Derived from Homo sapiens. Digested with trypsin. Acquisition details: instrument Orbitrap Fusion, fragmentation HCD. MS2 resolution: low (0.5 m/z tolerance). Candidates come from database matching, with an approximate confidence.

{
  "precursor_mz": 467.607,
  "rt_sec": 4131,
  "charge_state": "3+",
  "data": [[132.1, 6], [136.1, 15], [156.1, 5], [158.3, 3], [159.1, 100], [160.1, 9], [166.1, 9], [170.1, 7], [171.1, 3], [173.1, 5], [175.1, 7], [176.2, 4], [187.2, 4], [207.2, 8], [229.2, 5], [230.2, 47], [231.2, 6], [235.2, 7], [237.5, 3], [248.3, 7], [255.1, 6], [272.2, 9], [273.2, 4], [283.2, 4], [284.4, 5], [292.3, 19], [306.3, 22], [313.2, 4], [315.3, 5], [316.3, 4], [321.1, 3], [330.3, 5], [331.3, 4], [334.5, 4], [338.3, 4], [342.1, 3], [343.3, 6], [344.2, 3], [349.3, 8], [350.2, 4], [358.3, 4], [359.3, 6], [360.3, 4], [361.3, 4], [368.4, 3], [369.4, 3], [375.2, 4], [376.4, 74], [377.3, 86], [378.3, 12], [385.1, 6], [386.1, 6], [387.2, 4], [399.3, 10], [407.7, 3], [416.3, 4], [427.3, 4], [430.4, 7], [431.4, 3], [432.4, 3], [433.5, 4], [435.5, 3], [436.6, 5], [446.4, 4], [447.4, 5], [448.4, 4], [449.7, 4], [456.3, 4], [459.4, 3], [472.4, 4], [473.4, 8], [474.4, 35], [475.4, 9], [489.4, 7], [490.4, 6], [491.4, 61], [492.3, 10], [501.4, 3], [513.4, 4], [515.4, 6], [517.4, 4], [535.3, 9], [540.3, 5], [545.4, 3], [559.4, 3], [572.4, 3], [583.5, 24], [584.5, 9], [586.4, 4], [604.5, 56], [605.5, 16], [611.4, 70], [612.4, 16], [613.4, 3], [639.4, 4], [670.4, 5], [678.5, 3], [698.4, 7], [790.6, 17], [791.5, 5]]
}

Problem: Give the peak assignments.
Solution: 376.4 y1, 491.4 y2, 604.5 y3, 790.6 y4, 377.3 b1, 474.4 b2, 611.4 b3, 306.3 b3^2+, 399.3 b4^2+, 473.4 y2-H2O, 349.3 a1, 446.4 a2, 583.5 a3, 159.1 immonium W, 378.3 b1 isotope, 475.4 b2 isotope, 492.3 y2 isotope, 605.5 y3 isotope, 612.4 b3 isotope, 791.5 y4 isotope

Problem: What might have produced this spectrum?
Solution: [TMT6plex]-FPHWLDK[TMT6plex] - 0.99